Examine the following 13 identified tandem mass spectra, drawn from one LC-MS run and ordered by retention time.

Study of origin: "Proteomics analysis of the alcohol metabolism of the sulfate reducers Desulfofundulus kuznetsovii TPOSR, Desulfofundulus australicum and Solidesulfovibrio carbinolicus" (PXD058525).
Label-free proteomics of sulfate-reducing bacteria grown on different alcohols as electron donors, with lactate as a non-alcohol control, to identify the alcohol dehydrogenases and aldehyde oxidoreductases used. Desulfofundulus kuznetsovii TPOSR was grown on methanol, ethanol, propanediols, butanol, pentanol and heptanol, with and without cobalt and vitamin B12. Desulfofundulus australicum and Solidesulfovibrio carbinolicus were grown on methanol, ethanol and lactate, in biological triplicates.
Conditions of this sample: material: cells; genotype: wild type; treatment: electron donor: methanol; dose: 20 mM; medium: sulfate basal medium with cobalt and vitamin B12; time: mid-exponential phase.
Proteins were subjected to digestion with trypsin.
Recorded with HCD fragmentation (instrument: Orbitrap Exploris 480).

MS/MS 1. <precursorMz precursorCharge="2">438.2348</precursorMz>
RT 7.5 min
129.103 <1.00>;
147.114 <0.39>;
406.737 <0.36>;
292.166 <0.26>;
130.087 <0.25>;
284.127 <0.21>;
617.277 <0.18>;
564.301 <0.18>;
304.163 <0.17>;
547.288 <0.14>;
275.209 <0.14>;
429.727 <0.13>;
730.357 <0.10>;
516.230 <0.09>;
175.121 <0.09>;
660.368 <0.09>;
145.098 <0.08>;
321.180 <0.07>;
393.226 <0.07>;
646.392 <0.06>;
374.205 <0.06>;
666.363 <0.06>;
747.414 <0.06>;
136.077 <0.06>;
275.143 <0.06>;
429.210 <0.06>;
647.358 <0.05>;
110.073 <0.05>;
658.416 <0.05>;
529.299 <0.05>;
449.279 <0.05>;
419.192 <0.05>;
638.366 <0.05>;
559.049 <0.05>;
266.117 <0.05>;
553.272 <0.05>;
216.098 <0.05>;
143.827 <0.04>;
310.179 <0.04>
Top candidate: GASLKDER (secure)
Calculated monoisotopic mass: 874.4508 Da; Share of listed intensity explained: 17%; Order not fixed by the main ion series: G1-A2
Matched peaks: y1 (175.121), b3 (216.098), y2 (304.163), y6++ (374.205), y3 (419.192), precursor-NH3++ (429.727), y4 (547.288), y5 (660.368), y6 (747.414)

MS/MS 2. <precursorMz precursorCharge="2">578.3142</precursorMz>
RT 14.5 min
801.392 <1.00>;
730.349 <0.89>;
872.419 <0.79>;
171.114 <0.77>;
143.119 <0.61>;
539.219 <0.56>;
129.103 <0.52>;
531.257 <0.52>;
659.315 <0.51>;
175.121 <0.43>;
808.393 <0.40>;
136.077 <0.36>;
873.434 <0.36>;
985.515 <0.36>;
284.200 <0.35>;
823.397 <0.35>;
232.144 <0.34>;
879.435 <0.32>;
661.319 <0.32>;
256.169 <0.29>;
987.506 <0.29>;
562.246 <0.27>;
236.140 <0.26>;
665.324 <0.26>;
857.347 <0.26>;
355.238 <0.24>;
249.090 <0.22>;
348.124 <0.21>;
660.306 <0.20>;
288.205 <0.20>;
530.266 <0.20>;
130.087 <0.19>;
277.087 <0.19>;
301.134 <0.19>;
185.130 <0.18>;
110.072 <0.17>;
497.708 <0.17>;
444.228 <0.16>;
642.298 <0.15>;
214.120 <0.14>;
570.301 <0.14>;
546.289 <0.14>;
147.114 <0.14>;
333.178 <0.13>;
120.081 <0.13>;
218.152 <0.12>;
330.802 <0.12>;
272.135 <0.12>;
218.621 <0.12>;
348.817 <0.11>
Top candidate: AVLAAAQSPDGR (secure)
Calculated monoisotopic mass: 1154.6044 Da; Share of listed intensity explained: 50%; Order not fixed by the main ion series: A1-V2, P9-D10
Matched peaks: a2 (143.119), b2 (171.114), y1 (175.121), int. LA (185.130), int. AAA (214.120), y2 (232.144), int. LAA (256.169), b3 (284.200), b4 (355.238), y4 (444.228), y5 (531.257), y6-NH3 (642.298), y6 (659.315), y7 (730.349), y8 (801.392), y9 (872.419), y10 (985.515)
Likely interfering peptide: M[Oxidation]EAFVNDDAK, 2+, precursor 578.26. Ions: y1 (147.114), y2 (218.152), b2 (277.087), y3 (333.178), b3 (348.124), y6 (661.319), y7 (808.393), y8 (879.435)

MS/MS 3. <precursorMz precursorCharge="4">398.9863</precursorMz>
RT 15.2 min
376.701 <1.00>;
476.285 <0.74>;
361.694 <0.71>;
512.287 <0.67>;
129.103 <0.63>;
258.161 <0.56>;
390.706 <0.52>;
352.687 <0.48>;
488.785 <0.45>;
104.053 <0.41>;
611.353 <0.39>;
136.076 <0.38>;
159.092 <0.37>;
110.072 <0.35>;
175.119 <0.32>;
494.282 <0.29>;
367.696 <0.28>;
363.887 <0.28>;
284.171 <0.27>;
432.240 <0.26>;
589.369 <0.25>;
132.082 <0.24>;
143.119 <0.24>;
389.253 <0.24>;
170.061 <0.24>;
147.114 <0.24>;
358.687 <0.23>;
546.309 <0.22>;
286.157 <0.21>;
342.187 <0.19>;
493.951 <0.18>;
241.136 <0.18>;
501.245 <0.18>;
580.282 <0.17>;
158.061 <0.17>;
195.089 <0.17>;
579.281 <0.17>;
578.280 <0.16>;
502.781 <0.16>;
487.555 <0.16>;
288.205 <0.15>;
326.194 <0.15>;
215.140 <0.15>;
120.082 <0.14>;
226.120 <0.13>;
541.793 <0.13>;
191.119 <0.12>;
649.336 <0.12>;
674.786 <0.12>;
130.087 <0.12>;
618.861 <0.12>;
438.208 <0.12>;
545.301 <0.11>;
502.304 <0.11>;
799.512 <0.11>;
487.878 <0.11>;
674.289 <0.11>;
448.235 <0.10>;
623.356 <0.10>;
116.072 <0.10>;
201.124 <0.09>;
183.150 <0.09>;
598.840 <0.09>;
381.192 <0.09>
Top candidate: IDKGHDKPLLSTIR (secure)
Calculated monoisotopic mass: 1591.9046 Da; Share of listed intensity explained: 19%; Order not fixed by the main ion series: D2-K3, G4-K7, P8-L9
Matched peaks: imm H (110.072), y1 (175.119), a2 (201.124), y2 (288.205), y3 (389.253), y4 (476.285), y13+++ (493.951), y13+++ 13C (494.282), b9++ (502.781), y5 (589.369), y11++ (618.861), y7 (799.512)

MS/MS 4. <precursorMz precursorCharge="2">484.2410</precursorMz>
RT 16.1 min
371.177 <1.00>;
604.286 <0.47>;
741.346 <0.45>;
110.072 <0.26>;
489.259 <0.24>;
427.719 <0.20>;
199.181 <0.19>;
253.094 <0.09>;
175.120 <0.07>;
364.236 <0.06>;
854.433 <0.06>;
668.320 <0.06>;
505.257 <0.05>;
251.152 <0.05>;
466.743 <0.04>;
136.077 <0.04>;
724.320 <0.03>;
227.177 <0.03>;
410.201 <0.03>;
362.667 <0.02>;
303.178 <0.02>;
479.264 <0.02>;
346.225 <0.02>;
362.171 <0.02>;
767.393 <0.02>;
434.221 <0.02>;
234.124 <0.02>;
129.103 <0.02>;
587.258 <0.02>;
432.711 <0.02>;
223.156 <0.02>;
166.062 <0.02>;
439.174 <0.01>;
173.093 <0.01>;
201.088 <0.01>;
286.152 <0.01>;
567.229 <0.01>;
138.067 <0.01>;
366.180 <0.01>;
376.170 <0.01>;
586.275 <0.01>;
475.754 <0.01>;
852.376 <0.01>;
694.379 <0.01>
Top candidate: EAVYAMQR (probable)
Calculated monoisotopic mass: 966.4593 Da; Share of listed intensity explained: 8%; Order not fixed by the main ion series: E1-A2
Matched peaks: imm Y (136.077), a2 (173.093), y1 (175.120), b2 (201.088), y2-NH3 (286.152), y2 (303.178), y3 (434.221), y4 (505.257), y5 (668.320), y6 (767.393)
Likely interfering peptide: LLHDWQR, 2+, precursor 484.26. Ions: b2 (227.177), b3 (364.236), b4 (479.264), y3 (489.259), y4 (604.286), y5 (741.346), y6 (854.433)

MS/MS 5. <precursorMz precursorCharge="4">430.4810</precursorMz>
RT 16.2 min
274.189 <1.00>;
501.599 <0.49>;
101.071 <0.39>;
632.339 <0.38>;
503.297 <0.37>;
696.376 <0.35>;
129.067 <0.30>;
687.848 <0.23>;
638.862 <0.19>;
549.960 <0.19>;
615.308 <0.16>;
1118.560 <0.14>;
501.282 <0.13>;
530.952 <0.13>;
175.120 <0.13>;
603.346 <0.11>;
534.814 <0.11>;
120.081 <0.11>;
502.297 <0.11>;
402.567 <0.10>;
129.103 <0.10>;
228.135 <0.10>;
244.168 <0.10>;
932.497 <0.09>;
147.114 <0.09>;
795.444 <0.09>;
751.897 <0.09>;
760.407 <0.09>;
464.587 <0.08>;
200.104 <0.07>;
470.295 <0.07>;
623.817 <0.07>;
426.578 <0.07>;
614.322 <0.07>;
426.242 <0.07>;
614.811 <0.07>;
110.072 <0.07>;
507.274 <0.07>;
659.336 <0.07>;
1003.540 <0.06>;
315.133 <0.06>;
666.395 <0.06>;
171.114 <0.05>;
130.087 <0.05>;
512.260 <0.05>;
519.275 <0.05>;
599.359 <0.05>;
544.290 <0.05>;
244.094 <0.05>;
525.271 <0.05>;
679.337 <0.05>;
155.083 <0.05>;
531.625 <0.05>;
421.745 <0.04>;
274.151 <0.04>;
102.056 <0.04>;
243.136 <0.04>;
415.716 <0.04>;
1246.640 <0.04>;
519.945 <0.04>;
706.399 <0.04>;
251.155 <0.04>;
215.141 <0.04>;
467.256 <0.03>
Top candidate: AGAQDAHEAIRPIDVR (secure)
Calculated monoisotopic mass: 1717.8860 Da; Share of listed intensity explained: 51%; Order not fixed by the main ion series: A9-R11, I13-D14
Matched peaks: a2 (101.071), imm E (102.056), imm H (110.072), b2 (129.067), y1 (175.120), b3 (200.104), int. QD (244.094), y2 (274.189), int. AQD (315.133), y10+++ (402.567), y11+++ (426.242), y11+++ 13C (426.578), y12+++ (464.587), y8++ (470.295), y4 (502.297), y13+++ (507.274), y14+++ (530.952), y9++ (534.814), y15+++ (549.960), y5 (599.359), y10++ (603.346), y11++ (638.862), y12++ (696.376), y13-NH3++ (751.897), y13++ (760.407)

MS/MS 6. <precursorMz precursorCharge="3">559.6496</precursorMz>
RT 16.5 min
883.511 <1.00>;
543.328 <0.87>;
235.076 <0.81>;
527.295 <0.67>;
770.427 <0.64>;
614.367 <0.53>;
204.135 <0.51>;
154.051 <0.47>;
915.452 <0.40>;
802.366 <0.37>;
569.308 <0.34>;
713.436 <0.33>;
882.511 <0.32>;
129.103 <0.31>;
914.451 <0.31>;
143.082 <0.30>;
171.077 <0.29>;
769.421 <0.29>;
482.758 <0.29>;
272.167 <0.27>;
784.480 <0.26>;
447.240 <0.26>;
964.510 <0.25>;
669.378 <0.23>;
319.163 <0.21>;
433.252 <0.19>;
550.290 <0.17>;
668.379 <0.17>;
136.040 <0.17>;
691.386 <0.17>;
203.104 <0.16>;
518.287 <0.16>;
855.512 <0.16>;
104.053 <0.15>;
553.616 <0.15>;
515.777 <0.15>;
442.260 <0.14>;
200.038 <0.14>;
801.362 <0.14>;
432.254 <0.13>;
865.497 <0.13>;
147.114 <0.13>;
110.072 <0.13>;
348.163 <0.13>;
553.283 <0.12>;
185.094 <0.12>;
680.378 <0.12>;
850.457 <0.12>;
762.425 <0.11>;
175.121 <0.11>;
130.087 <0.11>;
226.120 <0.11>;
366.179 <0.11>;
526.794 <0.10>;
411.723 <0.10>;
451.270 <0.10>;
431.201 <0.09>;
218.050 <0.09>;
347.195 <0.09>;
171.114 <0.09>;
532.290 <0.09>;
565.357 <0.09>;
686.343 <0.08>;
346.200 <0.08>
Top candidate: KHLSPQMAAVAPTVAR (probable)
Calculated monoisotopic mass: 1675.9192 Da; Share of listed intensity explained: 26%; Order not fixed by the main ion series: K1-Q6, P12-A15
Matched peaks: imm M (104.053), imm H (110.072), y1 (175.121), y5++ (272.167), b6++ (346.200), b7++ (411.723), b8++ (447.240), b9++ (482.758), b10++ (532.290), y5 (543.328), y6 (614.367), b6 (691.386), y7 (713.436), y8 (784.480), y9 (855.512), b9 (964.510)
Likely interfering peptide: SM[Oxidation]LTVHIDGK, 2+, precursor 558.79. Ions: y1 (147.114), y2 (204.135), b2 (235.076), y3 (319.163), b3 (348.163), y5 (569.308), y6 (668.379), y7 (769.421), y8 (882.511)

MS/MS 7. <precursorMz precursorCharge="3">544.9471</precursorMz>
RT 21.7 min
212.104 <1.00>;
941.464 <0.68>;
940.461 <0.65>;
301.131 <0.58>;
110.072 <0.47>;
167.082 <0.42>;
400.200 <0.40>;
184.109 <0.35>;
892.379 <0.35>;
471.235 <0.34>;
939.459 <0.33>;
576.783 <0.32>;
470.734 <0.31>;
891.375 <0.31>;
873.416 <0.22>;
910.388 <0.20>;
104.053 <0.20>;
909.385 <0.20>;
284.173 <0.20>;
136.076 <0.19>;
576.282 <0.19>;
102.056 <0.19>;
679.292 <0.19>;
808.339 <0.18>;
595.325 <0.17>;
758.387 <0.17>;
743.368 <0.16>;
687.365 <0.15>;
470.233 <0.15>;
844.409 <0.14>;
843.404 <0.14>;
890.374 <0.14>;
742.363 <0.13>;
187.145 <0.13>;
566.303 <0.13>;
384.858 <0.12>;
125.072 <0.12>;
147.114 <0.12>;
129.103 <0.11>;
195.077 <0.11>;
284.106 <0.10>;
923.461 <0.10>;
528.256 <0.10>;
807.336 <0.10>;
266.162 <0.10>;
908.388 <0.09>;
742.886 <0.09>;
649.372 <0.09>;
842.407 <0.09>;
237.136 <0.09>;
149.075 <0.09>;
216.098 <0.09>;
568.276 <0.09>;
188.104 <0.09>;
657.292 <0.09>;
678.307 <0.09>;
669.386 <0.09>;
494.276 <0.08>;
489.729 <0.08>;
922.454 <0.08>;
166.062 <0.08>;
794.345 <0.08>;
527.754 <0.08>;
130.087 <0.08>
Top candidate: MQEIYDLAHATGRK (probable)
Calculated monoisotopic mass: 1631.8090 Da; Share of listed intensity explained: 15%; Order not fixed by the main ion series: M1-Q2, E3-I4, Y5-A8, H9-R13
Matched peaks: imm E (102.056), imm M (104.053), imm H (110.072), y1-H2O (129.103), y1-NH3 (130.087), imm Y (136.076), y1 (147.114), y10++ (566.303), b12-NH3++ (657.292), y6 (669.386), y12++ (687.365), y13-NH3++ (742.886)

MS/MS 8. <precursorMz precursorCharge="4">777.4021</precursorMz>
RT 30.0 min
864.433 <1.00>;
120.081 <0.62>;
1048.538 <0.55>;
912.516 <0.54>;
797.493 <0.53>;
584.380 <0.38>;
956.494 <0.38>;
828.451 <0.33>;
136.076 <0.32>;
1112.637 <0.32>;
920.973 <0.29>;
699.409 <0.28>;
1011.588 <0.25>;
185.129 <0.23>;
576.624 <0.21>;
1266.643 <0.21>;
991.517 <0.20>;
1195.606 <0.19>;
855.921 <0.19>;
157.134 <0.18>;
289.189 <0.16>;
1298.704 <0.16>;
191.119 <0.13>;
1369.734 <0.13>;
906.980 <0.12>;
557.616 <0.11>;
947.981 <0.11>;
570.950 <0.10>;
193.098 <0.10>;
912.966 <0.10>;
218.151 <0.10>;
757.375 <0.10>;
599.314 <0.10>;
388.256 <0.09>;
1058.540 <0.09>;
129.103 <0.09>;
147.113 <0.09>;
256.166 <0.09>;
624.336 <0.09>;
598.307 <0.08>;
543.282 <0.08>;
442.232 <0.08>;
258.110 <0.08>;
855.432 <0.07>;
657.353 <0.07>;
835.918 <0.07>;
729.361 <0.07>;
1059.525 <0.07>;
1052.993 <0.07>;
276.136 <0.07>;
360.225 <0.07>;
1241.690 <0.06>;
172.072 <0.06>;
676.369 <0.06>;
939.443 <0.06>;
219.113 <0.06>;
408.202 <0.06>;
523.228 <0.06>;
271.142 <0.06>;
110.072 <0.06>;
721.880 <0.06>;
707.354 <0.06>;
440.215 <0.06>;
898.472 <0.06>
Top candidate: NGVHDALKDHLIENNGIAFGYEDPVVAAK (secure)
Calculated monoisotopic mass: 3105.5520 Da; Share of listed intensity explained: 68%; Order not fixed by the main ion series: N1-G2, A6-L7, K8-I12, P24-V25
Matched peaks: imm H (110.072), imm F (120.081), y1-H2O (129.103), imm Y (136.076), y1 (147.113), int. AL-CO (157.134), b2 (172.072), int. AL (185.129), int. AF-CO (191.119), y2 (218.151), int. AF (219.113), b3 (271.142), int. AFG (276.136), y3 (289.189), y4 (388.256), b4 (408.202), b5 (523.228), b15+++ (557.616), b16+++ (576.624), y6 (584.380), y11++ (598.307), b12++ (657.353), y7 (699.409), b7 (707.354), b13++ (721.880), y8 (828.451), b15++ (835.918), b16-H2O++ (855.432), b16-NH3++ (855.921), b16++ (864.433), b17++ (920.973), b18-NH3++ (947.981), b18++ (956.494), y9 (991.517), y10 (1048.538), b20++ (1058.540), y11 (1195.606), y12 (1266.643)

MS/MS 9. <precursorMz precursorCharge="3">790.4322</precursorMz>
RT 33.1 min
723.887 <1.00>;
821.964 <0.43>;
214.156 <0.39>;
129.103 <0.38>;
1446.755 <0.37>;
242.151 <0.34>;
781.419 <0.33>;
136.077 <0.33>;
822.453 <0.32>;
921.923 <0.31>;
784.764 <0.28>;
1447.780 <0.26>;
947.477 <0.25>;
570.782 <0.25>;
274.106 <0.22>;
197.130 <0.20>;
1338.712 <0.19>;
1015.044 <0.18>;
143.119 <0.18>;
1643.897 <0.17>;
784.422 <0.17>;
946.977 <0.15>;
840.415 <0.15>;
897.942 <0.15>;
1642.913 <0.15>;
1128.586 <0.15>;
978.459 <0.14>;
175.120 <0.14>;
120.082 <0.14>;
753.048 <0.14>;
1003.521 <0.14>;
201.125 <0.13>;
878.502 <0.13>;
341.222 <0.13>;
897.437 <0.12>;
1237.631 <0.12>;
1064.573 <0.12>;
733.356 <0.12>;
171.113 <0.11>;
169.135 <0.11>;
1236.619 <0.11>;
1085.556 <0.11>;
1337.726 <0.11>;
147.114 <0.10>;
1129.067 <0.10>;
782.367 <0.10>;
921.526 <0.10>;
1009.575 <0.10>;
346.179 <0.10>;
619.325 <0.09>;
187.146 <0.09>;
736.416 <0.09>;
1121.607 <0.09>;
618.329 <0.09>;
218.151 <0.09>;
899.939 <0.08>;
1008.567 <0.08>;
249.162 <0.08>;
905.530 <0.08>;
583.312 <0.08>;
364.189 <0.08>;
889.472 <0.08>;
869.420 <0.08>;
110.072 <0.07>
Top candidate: QLVSGEIPVPIDAEGKEVGYLR (probable)
Calculated monoisotopic mass: 2368.2638 Da; Share of listed intensity explained: 44%; Order not fixed by the main ion series: Q1-L2, S4-E6, P8-V9, P10-I11, A13-E14, G15-K16, E17-L21
Matched peaks: imm Y (136.077), y1 (175.120), a2 (214.156), b2 (242.151), int. SGE (274.106), b3 (341.222), y13++ (723.887), y6 (736.416), precursor-H2O+++ (784.422), precursor-NH3+++ (784.764), y15++ (821.964), y16++ (878.502), b9-H2O (905.530), y8 (921.526), y19++ (1015.044), y20++ (1064.573), y10 (1121.607), y11 (1236.619), y11 13C (1237.631), y13 (1446.755), y15 (1642.913)

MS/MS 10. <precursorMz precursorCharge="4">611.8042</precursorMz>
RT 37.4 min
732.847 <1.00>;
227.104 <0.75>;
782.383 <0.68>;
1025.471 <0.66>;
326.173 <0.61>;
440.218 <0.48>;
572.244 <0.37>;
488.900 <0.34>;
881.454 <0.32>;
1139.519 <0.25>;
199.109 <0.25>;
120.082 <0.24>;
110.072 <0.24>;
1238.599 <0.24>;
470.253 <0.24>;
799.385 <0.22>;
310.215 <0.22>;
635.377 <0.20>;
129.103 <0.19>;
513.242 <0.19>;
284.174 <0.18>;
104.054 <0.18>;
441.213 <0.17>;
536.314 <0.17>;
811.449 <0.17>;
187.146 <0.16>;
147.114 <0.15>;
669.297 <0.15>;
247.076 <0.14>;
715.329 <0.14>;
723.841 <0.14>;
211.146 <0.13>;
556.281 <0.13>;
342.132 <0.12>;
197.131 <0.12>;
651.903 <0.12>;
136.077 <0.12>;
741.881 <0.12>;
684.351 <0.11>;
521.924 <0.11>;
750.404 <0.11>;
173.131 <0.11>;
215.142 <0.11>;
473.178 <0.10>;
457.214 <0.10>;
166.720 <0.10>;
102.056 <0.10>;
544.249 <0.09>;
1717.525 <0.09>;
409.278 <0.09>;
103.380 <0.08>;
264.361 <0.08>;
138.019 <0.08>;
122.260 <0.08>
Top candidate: MDPEVPLVVPEVNPEDVDWHK (secure)
Calculated monoisotopic mass: 2443.1730 Da; Share of listed intensity explained: 80%; Order not fixed by the main ion series: M1-D2, P3-E4, P10-E11, P14-E15, V17-D18
Matched peaks: imm E (102.056), imm M (104.054), imm H (110.072), y1-H2O (129.103), y1 (147.114), int. VP (197.131), int. PE-CO (199.109), int. PL (211.146), int. PE (227.104), b2 (247.076), y2 (284.174), int. VPL (310.215), int. PEV (326.173), int. DPE (342.132), int. PEVN (440.218), y3 (470.253), b4 (473.178), y12+++ (488.900), y8++ (513.242), y13+++ (521.924), int. PEVPL (536.314), a5 (544.249), b5 (572.244), int. PEVPLV (635.377), b6 (669.297), y5 (684.351), y12-H2O++ (723.841), y12++ (732.847), b7 (782.383), y6 (799.385), b8 (881.454), y8 (1025.471), y9 (1139.519), y10 (1238.599)

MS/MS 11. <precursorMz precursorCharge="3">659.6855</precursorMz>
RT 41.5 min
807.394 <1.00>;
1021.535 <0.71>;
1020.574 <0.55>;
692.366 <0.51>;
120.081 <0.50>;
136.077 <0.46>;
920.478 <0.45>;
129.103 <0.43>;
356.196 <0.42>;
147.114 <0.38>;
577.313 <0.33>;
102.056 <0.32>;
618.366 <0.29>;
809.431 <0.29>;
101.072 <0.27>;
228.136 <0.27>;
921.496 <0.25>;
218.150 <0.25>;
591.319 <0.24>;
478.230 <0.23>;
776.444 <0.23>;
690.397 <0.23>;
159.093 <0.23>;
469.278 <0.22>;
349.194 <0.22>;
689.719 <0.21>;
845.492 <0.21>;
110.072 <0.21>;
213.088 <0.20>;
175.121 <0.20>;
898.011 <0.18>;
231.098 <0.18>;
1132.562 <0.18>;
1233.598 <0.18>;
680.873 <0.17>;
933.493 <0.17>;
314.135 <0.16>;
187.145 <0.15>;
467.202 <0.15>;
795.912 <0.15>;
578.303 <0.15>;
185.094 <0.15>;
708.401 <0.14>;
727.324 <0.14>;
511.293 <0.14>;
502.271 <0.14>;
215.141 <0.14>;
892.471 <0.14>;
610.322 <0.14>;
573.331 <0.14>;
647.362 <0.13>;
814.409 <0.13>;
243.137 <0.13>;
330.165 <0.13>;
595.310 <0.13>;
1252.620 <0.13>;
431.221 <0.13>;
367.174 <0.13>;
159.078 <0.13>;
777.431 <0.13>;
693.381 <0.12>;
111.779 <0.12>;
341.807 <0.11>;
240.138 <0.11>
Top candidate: LNQIGTVTETLDTIEMAK (secure)
Calculated monoisotopic mass: 1976.0136 Da; Share of listed intensity explained: 44%; Order not fixed by the main ion series: L1-N2, G5-E9
Matched peaks: imm Q (101.072), imm E (102.056), y1-H2O (129.103), y1 (147.114), y2 (218.150), b2 (228.136), int. VTE (330.165), y3 (349.194), b3 (356.196), b4 (469.278), y4 (478.230), y5 (591.319), b6-NH3 (610.322), y6 (692.366), b7-H2O (708.401), y7 (807.394), y8 (920.478), y9 (1021.535), y10-H2O (1132.562), y11-H2O (1233.598)

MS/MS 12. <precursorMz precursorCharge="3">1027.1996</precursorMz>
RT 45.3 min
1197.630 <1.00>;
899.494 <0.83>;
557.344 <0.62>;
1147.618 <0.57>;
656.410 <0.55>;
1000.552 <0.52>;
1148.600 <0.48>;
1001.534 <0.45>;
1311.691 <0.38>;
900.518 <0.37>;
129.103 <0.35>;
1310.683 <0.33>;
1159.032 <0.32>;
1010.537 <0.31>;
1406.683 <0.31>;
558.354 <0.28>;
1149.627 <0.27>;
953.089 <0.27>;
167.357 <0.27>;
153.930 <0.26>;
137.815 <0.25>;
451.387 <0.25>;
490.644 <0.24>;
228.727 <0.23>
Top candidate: LRQWLDSLGQPATMTAYFTGADVPALTR (probable)
Calculated monoisotopic mass: 3078.5597 Da; Share of listed intensity explained: 49%; Order not fixed by the main ion series: L1-Q10, P11-A16, G20-D22, P24-R28
Matched peaks: y5 (557.344), y6 (656.410), y9 (899.494), y10 (1000.552), y11 (1147.618), b10 (1197.630), y12 (1310.683), y12 13C (1311.691)

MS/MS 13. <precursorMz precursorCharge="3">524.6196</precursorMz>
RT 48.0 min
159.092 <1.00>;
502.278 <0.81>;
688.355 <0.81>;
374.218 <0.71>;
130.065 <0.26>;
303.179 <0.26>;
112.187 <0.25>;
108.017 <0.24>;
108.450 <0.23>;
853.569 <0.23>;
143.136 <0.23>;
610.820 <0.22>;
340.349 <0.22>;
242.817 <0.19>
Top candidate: WIDTLAALWQAGAR (probable)
Calculated monoisotopic mass: 1570.8256 Da; Share of listed intensity explained: 63%; Order not fixed by the main ion series: W1-L8, G12-R14
Matched peaks: imm W (159.092), y3 (303.179), y4 (374.218), y5 (502.278), y6 (688.355)